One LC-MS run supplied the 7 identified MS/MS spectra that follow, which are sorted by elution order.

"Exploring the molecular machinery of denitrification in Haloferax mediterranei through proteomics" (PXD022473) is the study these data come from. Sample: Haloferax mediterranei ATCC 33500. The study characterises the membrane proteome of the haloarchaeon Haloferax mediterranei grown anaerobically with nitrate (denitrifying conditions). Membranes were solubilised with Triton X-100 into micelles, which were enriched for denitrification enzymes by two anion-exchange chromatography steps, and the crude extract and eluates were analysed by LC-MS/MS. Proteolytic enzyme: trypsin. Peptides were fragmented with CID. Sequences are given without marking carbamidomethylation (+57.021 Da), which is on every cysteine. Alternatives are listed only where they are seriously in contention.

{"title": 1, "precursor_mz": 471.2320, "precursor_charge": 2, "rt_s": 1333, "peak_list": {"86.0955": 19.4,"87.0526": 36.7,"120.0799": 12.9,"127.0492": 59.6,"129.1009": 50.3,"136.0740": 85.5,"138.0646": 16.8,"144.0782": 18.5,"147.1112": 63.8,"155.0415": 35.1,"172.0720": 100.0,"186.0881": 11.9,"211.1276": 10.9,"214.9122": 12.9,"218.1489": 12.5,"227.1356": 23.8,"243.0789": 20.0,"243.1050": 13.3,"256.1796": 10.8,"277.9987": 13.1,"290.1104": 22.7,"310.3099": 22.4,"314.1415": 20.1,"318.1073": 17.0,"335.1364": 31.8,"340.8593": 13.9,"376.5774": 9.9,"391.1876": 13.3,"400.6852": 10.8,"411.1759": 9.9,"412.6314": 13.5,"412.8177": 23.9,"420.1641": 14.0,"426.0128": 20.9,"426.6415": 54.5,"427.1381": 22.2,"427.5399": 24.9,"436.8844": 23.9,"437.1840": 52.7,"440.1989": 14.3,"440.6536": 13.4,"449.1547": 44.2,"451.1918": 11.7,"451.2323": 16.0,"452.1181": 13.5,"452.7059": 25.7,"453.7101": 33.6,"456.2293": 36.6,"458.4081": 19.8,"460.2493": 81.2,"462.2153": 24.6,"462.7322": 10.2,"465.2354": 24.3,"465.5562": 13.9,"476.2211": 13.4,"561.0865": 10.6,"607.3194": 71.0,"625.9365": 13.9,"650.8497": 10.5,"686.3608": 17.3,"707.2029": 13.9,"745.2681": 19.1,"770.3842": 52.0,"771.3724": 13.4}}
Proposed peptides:
- GNYFNQAK, confident
Bonds covered: 5 of 7; Organism: Haloferax mediterranei
Peak annotations: 172.07 (b(2)), 136.07 (immonium Y), 460.25 (y(4)), 607.32 (y(5)), 147.11 (y(1)), 770.38 (y(6)), 129.10 (y(1)-H2O), 335.14 (b(3)), 462.22 (precursor-H2O²⁺), 144.08 (a(2)), 318.11 (b(3)-NH3), 120.08 (immonium F), 218.15 (y(2))

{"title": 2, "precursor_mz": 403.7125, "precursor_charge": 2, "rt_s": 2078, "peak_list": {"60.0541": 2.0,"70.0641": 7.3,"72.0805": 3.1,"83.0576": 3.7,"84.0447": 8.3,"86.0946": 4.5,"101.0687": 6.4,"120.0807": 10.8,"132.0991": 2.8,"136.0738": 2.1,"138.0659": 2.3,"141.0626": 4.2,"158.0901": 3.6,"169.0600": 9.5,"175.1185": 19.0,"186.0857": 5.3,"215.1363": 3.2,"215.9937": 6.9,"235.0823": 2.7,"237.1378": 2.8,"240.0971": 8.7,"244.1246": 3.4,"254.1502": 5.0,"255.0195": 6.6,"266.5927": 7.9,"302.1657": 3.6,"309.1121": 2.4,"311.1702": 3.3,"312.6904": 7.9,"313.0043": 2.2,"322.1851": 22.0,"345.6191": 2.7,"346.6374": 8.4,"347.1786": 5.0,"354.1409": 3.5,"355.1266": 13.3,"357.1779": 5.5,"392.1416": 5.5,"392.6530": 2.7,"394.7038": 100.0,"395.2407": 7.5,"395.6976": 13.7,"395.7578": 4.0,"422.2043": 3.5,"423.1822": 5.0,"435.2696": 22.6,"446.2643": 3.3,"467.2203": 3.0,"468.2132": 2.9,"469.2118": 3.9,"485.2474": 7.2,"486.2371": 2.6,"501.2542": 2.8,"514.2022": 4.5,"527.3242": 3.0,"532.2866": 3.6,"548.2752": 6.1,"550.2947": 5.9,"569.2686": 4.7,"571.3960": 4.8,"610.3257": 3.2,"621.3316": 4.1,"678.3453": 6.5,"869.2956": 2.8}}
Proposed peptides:
- QGADLFR, confident
Bonds covered: 6 of 6; Organism: Haloferax mediterranei
Peak annotations: 394.70 (precursor-H2O²⁺), 435.27 (y(3)), 322.19 (y(2)), 175.12 (y(1)), 355.13 (b(4)-NH3), 120.08 (immonium F), 169.06 (b(2)-NH3), 240.10 (b(3)-NH3), 84.04 (immonium Q-NH3), 678.35 (y(6)), 101.07 (a(1)), 550.29 (y(4)), 186.09 (b(2)), 86.09 (immonium L/I), 621.33 (y(5)), 158.09 (a(2)), 302.17 (y(5)-H2O²⁺), 532.29 (y(4)-H2O), 354.14 (b(4)-H2O), 311.17 (y(5)²⁺), 467.22 (b(5)-H2O), 468.21 (b(5)-NH3)

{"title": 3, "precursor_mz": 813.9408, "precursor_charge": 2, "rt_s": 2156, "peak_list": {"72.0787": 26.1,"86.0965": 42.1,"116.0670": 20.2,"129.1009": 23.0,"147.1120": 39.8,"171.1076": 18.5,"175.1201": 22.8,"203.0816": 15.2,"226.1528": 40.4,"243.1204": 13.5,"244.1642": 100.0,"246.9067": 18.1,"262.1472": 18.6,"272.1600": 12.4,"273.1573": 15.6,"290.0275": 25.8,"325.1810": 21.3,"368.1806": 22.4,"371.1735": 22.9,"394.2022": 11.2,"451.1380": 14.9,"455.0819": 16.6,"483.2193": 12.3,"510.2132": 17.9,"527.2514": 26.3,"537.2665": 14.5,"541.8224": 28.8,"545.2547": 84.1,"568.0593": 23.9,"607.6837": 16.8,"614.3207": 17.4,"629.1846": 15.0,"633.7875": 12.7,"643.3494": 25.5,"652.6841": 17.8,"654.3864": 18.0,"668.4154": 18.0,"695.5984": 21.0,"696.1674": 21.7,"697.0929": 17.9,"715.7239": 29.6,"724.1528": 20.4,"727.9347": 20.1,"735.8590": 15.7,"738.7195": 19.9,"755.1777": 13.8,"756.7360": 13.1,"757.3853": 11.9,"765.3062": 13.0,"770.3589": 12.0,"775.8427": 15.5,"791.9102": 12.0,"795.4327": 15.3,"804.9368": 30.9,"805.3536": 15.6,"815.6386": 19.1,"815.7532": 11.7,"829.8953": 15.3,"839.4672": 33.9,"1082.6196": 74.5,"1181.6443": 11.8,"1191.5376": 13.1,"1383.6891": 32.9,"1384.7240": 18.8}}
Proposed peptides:
- LGTASDPKDTIVGQPK, fairly confident
Bonds covered: 5 of 15; Organism: Haloferax mediterranei
Peak annotations: 244.16 (y(2)), 545.25 (b(6)), 1082.62 (y(10)), 86.10 (immonium L/I), 226.15 (y(2)-H2O), 147.11 (y(1)), 839.47 (y(8)-H2O), 1383.69 (b(14)), 804.94 (precursor-H2O²⁺), 541.82 (y(10)²⁺), 527.25 (b(6)-H2O), 72.08 (immonium V), 129.10 (y(1)-H2O), 325.18 (b(4)-H2O), 272.16 (b(3)), 757.39 (y(15)²⁺)

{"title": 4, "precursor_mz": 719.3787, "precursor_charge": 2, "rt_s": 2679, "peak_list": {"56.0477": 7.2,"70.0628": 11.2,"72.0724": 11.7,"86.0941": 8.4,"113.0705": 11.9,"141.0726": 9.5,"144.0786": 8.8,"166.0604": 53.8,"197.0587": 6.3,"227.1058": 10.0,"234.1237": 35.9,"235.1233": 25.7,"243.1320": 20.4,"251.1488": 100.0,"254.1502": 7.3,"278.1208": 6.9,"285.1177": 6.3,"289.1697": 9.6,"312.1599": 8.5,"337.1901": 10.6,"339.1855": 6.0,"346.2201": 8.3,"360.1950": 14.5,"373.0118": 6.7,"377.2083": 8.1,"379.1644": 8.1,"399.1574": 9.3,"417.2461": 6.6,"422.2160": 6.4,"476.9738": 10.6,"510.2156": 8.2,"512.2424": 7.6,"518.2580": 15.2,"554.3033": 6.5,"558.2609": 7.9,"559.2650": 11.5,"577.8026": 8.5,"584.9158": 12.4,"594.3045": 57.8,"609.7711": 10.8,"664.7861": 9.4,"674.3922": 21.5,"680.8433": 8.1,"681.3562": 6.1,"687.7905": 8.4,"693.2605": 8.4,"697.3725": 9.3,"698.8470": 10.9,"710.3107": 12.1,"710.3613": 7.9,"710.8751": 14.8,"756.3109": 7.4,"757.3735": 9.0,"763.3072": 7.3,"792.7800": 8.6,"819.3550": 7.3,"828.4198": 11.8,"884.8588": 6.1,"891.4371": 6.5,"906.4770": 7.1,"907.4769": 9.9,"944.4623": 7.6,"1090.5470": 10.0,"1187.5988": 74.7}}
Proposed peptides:
- IHPYVAPGDELAR, fairly confident
Bonds covered: 4 of 12; Organism: Haloferax mediterranei
Peak annotations: 251.15 (b(2)), 1187.60 (y(11)), 594.30 (y(11)²⁺), 828.42 (y(8)), 70.06 (immonium P), 1090.55 (y(10)), 757.37 (y(7)), 86.09 (immonium L/I)

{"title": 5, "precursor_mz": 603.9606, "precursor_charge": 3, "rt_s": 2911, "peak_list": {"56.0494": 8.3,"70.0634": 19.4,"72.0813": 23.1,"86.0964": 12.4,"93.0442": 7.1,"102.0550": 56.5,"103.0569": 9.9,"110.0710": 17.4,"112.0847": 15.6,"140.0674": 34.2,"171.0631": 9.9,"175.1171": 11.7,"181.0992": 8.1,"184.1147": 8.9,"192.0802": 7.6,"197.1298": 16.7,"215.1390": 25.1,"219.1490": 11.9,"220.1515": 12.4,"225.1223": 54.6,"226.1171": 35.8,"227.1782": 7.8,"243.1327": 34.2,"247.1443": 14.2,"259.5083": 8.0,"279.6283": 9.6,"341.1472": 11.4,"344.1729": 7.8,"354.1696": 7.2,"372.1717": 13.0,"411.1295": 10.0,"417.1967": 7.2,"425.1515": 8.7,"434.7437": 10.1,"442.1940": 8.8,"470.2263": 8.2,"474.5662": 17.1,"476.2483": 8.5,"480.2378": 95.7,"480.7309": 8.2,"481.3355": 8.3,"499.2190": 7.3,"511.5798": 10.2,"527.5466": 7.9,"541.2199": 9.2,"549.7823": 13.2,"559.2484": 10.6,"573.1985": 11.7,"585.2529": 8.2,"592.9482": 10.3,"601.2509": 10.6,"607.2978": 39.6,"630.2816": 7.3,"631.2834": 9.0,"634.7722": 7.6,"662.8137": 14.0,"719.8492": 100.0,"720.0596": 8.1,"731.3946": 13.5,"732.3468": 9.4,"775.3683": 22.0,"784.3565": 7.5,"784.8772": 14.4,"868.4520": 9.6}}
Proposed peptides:
- ELEPQDTEHEVASGLR, fairly confident
Bonds covered: 7 of 15; Organism: Haloferax mediterranei
Peak annotations: 719.85 (y(13)²⁺), 102.06 (a(1)), 225.12 (b(2)-H2O), 607.30 (y(11)²⁺), 226.12 (internal PQ), 243.13 (b(2)), 215.14 (a(2)), 72.08 (immonium V), 775.37 (y(14)-H2O²⁺), 70.06 (immonium P), 110.07 (immonium H), 112.08 (immonium R-NH3), 662.81 (y(12)-NH3²⁺), 731.39 (y(7)), 549.78 (y(10)²⁺), 372.17 (b(3)), 86.10 (immonium L/I), 175.12 (y(1)), 434.74 (y(8)²⁺), 103.06 (a(1) 13C), 868.45 (y(8)), 344.17 (a(3)), 784.36 (y(14)²⁺), 354.17 (b(3)-H2O)

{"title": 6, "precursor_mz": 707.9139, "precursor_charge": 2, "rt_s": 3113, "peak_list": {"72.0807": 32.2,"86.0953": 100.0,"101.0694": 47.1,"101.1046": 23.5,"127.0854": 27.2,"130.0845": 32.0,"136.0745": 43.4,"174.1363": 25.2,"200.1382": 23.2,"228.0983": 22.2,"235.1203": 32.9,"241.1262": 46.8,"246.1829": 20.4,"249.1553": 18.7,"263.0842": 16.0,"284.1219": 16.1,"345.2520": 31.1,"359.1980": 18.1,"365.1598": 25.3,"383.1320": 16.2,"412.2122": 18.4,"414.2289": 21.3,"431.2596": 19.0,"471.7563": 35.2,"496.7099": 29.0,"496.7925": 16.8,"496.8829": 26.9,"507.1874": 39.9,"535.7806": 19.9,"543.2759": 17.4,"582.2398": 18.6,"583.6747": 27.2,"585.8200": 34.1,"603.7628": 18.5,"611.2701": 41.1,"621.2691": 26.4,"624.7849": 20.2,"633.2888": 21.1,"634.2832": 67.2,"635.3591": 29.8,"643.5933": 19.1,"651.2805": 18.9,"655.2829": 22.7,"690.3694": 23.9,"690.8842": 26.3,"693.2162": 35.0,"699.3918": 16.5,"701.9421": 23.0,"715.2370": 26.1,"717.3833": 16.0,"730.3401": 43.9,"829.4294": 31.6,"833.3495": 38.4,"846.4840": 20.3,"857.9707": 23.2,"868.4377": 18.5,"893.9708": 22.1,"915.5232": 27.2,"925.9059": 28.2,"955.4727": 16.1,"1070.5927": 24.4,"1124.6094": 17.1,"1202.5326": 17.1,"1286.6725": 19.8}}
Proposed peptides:
- RNLPNAYIQVVK, fairly confident
Bonds covered: 4 of 11
Peak annotations: 86.10 (immonium L/I), 136.07 (immonium Y), 471.76 (b(8)²⁺), 72.08 (immonium V), 130.08 (y(1)-NH3), 829.43 (b(7)), 345.25 (y(3)), 1070.59 (b(9)), 246.18 (y(2)), 535.78 (b(9)²⁺), 699.39 (precursor-NH3²⁺)

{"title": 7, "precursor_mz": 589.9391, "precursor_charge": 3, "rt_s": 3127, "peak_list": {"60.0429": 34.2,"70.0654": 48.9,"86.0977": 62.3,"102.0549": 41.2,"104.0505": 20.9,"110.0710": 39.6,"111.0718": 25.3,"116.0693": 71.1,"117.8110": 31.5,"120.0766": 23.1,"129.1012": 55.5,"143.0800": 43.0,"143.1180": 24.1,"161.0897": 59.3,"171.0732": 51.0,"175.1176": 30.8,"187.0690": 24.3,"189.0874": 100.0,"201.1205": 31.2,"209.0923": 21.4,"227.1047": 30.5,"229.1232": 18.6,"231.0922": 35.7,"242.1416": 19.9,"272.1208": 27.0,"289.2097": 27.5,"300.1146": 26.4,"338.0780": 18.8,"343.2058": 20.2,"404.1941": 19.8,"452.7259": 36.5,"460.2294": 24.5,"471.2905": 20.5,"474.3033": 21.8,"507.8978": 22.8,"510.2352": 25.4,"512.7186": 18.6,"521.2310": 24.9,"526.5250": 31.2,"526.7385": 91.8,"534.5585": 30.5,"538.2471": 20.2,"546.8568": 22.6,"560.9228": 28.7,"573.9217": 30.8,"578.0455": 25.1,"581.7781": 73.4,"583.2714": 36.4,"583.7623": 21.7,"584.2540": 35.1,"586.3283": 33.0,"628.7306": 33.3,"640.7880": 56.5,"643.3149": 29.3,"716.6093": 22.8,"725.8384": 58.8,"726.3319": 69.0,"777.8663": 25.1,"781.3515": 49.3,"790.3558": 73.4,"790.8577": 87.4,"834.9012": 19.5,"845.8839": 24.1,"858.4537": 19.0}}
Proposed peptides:
- STEGIDFDAMDDKPAR, fairly confident
Bonds covered: 8 of 15; Organism: Haloferax mediterranei
Peak annotations: 189.09 (b(2)), 790.86 (y(14)²⁺ 13C), 790.36 (y(14)²⁺), 86.10 (immonium L/I), 161.09 (a(2)), 725.84 (y(13)²⁺), 640.79 (y(11)²⁺), 171.07 (b(2)-H2O), 781.35 (y(14)-H2O²⁺), 70.07 (immonium P), 102.05 (immonium E), 583.27 (y(10)²⁺), 584.25 (precursor-NH3³⁺), 586.33 (y(5)), 175.12 (y(1)), 560.92 (y(15)³⁺), 300.11 (b(3)-H2O), 104.05 (immonium M), 343.21 (y(3))